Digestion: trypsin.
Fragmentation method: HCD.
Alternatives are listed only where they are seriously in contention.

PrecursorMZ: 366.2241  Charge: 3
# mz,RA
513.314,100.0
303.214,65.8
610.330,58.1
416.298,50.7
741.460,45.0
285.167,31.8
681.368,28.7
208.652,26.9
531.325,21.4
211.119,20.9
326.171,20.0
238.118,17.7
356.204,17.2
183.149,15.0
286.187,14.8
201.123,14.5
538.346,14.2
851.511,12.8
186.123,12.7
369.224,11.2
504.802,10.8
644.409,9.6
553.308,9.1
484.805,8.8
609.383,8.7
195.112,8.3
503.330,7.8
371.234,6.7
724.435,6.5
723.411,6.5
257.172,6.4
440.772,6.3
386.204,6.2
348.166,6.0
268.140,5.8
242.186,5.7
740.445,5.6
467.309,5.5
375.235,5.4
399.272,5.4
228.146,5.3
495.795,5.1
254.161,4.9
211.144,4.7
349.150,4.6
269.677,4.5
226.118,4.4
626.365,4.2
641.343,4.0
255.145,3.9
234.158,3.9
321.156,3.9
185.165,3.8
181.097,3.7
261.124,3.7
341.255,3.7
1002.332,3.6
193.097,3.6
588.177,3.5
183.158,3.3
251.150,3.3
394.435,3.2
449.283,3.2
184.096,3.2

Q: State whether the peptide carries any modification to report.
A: No, there is none to report.

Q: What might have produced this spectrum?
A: AGARPIDLKR
Certainty: firm

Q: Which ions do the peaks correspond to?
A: {"183.149": "internal-PI-CO", "208.652": "y3++", "211.144": "internal-PI", "228.146": "internal-AR", "242.186": "internal-LK", "254.161": "internal-RP", "285.167": "internal-GAR", "286.187": "y2-NH3+", "303.214": "y2+", "326.171": "internal-PID", "356.204": "b4+", "371.234": "y6++", "399.272": "y3-NH3+", "416.298": "y3+", "440.772": "y7-NH3++", "449.283": "y7++", "484.805": "y8++", "504.802": "y9-NH3++", "513.314": "y9++", "531.325": "y4+", "644.409": "y5+", "681.368": "b7+", "724.435": "y6-NH3+", "741.460": "y6+"}